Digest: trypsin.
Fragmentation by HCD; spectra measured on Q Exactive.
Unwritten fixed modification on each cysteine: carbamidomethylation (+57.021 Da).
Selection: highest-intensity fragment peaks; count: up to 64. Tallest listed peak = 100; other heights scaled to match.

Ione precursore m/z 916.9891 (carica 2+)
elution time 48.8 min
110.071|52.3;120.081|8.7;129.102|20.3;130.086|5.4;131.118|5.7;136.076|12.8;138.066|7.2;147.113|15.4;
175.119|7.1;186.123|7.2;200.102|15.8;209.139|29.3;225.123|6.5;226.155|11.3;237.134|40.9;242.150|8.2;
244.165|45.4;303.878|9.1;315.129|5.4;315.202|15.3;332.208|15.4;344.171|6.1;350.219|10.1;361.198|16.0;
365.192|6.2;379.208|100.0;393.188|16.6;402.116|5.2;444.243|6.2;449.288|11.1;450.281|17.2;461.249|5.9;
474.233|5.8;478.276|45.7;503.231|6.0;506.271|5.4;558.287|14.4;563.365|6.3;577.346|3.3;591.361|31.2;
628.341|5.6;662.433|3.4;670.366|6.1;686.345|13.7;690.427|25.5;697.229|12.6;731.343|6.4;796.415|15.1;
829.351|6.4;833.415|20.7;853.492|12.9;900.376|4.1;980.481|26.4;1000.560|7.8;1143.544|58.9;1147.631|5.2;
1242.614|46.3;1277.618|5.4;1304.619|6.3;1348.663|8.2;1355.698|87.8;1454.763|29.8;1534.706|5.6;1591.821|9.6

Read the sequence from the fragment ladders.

Precursor at m/z 916.9891 and 2+, hence neutral mass 1831.964 Da.

y series, C-terminal end first, starting from the mass of water plus a proton (19.018):
y1 147.113: +128.095 = K
y2 244.165: +97.052 = P
y3 315.202: +71.037 = A
y4 444.243: +129.041 = E
y5 558.287: +114.044 = N
y6 686.345: +128.058 = Q
y7 833.415: +147.070 = F
y8 980.481: +147.066 = F
y9 1143.544: +163.063 = Y
y10 1242.614: +99.070 = V
y11 1355.698: +113.084 = L/I
y12 1454.763: +99.065 = V
y13 1591.821: +137.058 = H
What remains between the final y ion and the whole peptide (MH+)? 241.15 = possibly L/I + Q

b ladder (N-terminus first), start = proton (1.007):
b2 242.150: +241.143 = possibly L/I + Q
b3 379.208: +137.058 = H
b4 478.276: +99.068 = V
b5 591.361: +113.085 = L/I
b6 690.427: +99.066 = V
b7 853.492: +163.065 = Y
b8 1000.560: +147.068 = F
b9 1147.631: +147.071 = F

These singly charged ions give only part of the sequence: (241.143 Da)HVLVYFFQNEAPK. L = Leu or Ile.

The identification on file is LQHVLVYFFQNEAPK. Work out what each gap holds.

LQ accounts for the 241.143 gap (calc. 241.143).
Total: 1831.962 Da calculated, 1831.964 Da from the precursor.

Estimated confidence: very strong
Explained peaks: 147.113 (y1 +K); 244.165 (y2 +P); 315.202 (y3 +A); 444.243 (y4 +E); 558.287 (y5 +N); 686.345 (y6 +Q); 833.415 (y7 +F); 980.481 (y8 +F); 1143.544 (y9 +Y); 1242.614 (y10 +V); 1355.698 (y11 +L); 1454.763 (y12 +V); 1591.821 (y13 +H); 796.415 (y13 2+); 242.150 (b2 +LQ); 379.208 (b3 +H); 478.276 (b4 +V); 591.361 (b5 +L); 690.427 (b6 +V); 853.492 (b7 +Y); 1000.560 (b8 +F); 1147.631 (b9 +F); 129.102 (y1-H2O); 130.086 (y1-NH3); 226.155 (y2-H2O); 225.123 (b2-NH3); 361.198 (b3-H2O); 461.249 (b4-NH3); 450.281 (a4); 563.365 (a5); 662.433 (a6); 209.139 (HV-CO internal); 237.134 (HV internal); 315.129 (NEA internal); 350.219 (HVL internal); 365.192 (QHV internal); 449.288 (HVLV internal); 110.071 (imm H); 120.081 (imm F); 136.076 (imm Y)